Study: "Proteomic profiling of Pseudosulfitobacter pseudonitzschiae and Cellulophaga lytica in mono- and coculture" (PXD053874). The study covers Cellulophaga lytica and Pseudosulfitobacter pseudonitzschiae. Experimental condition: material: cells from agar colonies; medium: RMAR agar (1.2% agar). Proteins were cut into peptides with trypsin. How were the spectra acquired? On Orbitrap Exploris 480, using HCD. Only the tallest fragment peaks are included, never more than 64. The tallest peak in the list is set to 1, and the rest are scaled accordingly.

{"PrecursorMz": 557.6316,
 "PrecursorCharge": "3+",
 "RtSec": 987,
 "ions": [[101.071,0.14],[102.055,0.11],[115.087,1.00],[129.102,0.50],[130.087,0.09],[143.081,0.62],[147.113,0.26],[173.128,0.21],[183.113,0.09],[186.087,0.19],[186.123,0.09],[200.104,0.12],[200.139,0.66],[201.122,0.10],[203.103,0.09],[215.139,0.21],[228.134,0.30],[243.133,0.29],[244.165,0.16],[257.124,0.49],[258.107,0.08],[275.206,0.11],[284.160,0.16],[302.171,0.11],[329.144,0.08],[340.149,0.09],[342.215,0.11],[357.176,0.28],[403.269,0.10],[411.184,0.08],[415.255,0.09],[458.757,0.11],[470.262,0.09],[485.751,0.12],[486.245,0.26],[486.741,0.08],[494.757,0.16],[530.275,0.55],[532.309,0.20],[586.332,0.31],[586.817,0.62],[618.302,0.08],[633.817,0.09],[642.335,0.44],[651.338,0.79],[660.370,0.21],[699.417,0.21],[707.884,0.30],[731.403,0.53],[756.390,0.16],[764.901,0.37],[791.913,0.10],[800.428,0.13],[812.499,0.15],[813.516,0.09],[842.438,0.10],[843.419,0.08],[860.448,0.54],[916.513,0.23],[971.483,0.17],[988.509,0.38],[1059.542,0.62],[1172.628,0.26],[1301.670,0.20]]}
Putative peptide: AANIELAQEAQEQKK
Assignment confidence: 99%
Other possibilities: -
Theoretical neutral mass: 1669.8635 Da; Explained intensity: 83%; Bonds covered: 14 of 14; From protein: histidine kinase (Celly_1237, F0RGN6); Stretches of unproven order: none
Fragment assignments:
| m/z | ion |
|---|---|
| 101.071 | imm. Q |
| 102.055 | imm. E |
| 115.087 | a2 |
| 129.102 | y1-H2O |
| 130.087 | y1-NH3 |
| 143.081 | b2 |
| 147.113 | y1 |
| 186.087 | int AN |
| 200.104 | int AQ |
| 200.139 | int NI-CO |
| 215.139 | int IE-CO |
| 228.134 | int NI |
| 243.133 | int IE |
| 257.124 | b3 |
| 258.107 | int QE |
| 275.206 | y2 |
| 329.144 | int AQE |
| 357.176 | int NIE |
| 403.269 | y3 |
| 470.262 | int NIEL |
| 485.751 | y8-H2O(2+) |
| 486.245 | y8-NH3(2+) |
| 494.757 | y8(2+) |
| 530.275 | y9(2+) |
| 532.309 | y4 |
| 586.817 | y10(2+) |
| 642.335 | y11-H2O(2+) |
| 651.338 | y11(2+) |
| 660.370 | y5 |
| 707.884 | y12(2+) |
| 731.403 | y6 |
| 756.390 | y13-NH3(2+) |
| 764.901 | y13(2+) |
| 791.913 | y14-NH3(2+) |
| 800.428 | y14(2+) |
| 842.438 | y7-H2O |
| 843.419 | y7-NH3 |
| 860.448 | y7 |
| 971.483 | y8-NH3 |
| 988.509 | y8 |
| 1059.542 | y9 |
| 1172.628 | y10 |
| 1301.670 | y11 |
Likely interfering peptide: TTVLLGPERK, 2+, precursor 557.34. Ions: b2 203.103, b3 302.171, b4 415.255, y5 586.332, y6 699.417, y7 812.499